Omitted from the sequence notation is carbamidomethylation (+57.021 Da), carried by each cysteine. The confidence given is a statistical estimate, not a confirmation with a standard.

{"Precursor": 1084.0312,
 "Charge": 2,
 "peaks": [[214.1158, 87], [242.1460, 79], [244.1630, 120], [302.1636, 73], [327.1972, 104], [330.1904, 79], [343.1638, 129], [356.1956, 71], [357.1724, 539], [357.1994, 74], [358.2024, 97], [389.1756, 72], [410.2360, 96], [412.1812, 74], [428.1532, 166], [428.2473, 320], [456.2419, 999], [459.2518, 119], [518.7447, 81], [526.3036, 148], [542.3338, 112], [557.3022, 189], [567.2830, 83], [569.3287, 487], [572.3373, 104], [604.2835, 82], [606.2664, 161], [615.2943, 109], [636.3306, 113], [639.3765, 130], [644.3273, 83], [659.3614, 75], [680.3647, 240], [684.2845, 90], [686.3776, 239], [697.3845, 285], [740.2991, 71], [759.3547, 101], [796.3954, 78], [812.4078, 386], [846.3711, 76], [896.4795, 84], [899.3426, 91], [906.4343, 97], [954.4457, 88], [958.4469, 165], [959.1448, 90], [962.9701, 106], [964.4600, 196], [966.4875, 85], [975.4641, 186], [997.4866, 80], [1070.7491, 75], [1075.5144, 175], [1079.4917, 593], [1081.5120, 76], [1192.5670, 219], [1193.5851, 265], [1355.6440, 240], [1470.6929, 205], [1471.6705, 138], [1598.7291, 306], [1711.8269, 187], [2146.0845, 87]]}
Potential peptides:
  IENVLQDYLDDYNLTNPK (99%)
Theoretical neutral mass: 2166.0481 Da
Precursor mass error: -0.1 ppm
Bonds covered: 14 of 17
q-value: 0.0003
Source protein: Dynein, axonemal, heavy chain 6 (Dnah6, E9Q0B6)
Protein positions: 2393-2410
Taxon: Mus musculus
Stretches of unproven order: I1-E2, D11-Y12, P17-K18
Peak assignments: 214.1158 is int. NV, 242.1460 is int. LQ, 244.1630 is y2, 327.1972 is int. NVL, 357.1724 is b3, 358.2024 is y3, 428.2473 is a4, 456.2419 is b4, 459.2518 is y4, 569.3287 is b5, 572.3373 is y5, 680.3647 is b6-NH3, 686.3776 is y6, 697.3845 is b6, 812.4078 is b7, 954.4457 is y16-NH3^2, 958.4469 is b8-NH3, 962.9701 is y16^2, 964.4600 is y8, 975.4641 is b8, 1075.5144 is parent-NH3^2, 1079.4917 is y9, 1192.5670 is y10, 1355.6440 is y11, 1470.6929 is y12, 1598.7291 is y13, 1711.8269 is y14

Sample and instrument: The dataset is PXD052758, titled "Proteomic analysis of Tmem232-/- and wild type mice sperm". Sample source (organism): Mus musculus. The sample: material: sperm from caudal epididymis; time: 8 weeks old; multiplexed genotypes: Tmem232 knockout and wild type. Peptides were generated by digestion with trypsin. Run on timsTOF Pro. Multiply charged fragments may be listed at their singly charged m/z, since the data were charge-deconvoluted.